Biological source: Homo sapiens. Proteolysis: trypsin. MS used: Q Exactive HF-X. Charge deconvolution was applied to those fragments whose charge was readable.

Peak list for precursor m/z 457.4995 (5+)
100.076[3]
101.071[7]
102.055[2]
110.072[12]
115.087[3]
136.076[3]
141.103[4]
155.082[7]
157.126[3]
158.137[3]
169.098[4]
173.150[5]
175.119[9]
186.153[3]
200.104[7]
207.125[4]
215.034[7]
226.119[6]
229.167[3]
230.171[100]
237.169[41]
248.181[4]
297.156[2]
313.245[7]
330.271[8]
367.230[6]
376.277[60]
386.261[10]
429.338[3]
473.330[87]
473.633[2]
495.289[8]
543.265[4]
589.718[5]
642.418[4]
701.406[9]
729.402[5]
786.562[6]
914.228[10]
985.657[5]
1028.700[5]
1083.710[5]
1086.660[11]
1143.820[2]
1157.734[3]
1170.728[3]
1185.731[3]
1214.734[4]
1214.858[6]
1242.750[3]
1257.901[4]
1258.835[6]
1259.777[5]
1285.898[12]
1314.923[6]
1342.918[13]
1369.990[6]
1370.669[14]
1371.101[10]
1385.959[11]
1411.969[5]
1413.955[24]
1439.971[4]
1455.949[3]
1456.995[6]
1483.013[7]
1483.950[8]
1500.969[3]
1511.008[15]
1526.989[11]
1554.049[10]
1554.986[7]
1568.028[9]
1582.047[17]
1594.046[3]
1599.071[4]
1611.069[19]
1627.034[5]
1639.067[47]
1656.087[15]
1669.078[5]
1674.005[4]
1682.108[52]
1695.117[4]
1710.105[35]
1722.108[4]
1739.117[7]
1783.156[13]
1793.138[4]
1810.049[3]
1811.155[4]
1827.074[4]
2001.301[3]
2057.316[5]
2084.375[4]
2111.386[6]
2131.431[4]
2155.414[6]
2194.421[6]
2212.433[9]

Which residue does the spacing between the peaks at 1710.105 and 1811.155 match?
The gap comes to 101.050. The residue that fits is threonine (T), residue mass 101.048.

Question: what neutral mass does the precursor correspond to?
Multiplying (m/z − 1.00728) by 5 gives a neutral mass of 2282.461 Da.

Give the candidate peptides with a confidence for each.
1) AGAAK[TMT6plex]AK[TMT6plex]K[TMT6plex]PAGATPK[TMT6plex] (99%)

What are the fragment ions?
230.171 -> cleaved tag; 473.330 -> y2; 376.277 -> y1; 1682.108 -> a12; 1639.067 -> b11; 237.169 -> y2(2+); 1710.105 -> b12; 1413.955 -> b8; 1611.069 -> a11; 1582.047 -> b10; 1656.087 -> y10; 1511.008 -> b9; 1783.156 -> a13; 1385.959 -> a8; 1554.049 -> a10; 2212.433 -> y14; 1568.028 -> y9-NH3; 1483.013 -> a9; 101.071 -> a2; 200.104 -> b3; 2194.421 -> y14-H2O; 2155.414 -> y13; 226.119 -> internal PAG; 786.562 -> internal K[TMT6plex]AK[TMT6plex]; 2084.375 -> y12; 1793.138 -> b13-H2O; 1811.155 -> b13; 297.156 -> internal PAGA; 1143.820 -> internal K[TMT6plex]AK[TMT6plex]K[TMT6plex]

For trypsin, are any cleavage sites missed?
2 altogether: after K5 and K7.

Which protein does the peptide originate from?
Histone H1.5 (H1-5, P16401), residues 126 to 140.

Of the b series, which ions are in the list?
b3, b8, b9, b10, b11, b12 and b13.